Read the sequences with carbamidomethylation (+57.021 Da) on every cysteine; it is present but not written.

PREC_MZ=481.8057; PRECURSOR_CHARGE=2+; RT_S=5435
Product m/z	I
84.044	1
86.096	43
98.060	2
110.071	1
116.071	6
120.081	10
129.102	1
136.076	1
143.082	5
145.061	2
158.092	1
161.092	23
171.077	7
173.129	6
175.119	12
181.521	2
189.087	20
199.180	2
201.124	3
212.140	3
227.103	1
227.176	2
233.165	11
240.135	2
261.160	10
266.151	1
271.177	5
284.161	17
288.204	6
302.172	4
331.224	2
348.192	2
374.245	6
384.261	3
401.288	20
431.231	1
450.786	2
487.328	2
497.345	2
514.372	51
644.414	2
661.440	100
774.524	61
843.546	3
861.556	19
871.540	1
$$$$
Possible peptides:
  TSLFLLLR, 0.99
Chemical formula: C46H79N11O11; Monoisotopic mass: 961.5961 Da; Matched intensity: 93%; Backbone bonds with an ion: 7 of 7; Protein's organism: Toxoplasma gondii; Order not fixed by the main ion series: none
Peak identities: 86.096 [imm L/I], 120.081 [imm F], 158.092 [y1-NH3], 161.092 [a2], 171.077 [b2-H2O], 173.129 [internal SL-CO], 175.119 [y1], 189.087 [b2], 199.180 [internal LL-CO], 201.124 [internal SL], 227.176 [internal LL], 233.165 [internal LF-CO], 261.160 [internal LF], 271.177 [y2-NH3], 284.161 [b3-H2O], 288.204 [y2], 302.172 [b3], 331.224 [y5²⁺], 348.192 [internal SLF], 374.245 [internal LFL], 384.261 [y3-NH3], 401.288 [y3], 431.231 [b4-H2O], 487.328 [internal LFLL], 497.345 [y4-NH3], 514.372 [y4], 644.414 [y5-NH3], 661.440 [y5], 774.524 [y6], 843.546 [y7-H2O], 861.556 [y7]

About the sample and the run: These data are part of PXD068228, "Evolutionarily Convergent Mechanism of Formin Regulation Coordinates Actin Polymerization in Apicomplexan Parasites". Sample origin: Toxoplasma gondii ME49. Conditions of this sample: strain: ME49; extract: in-gel tryptic digest. Peptides were generated by digestion with trypsin. Instrument used: Orbitrap Eclipse.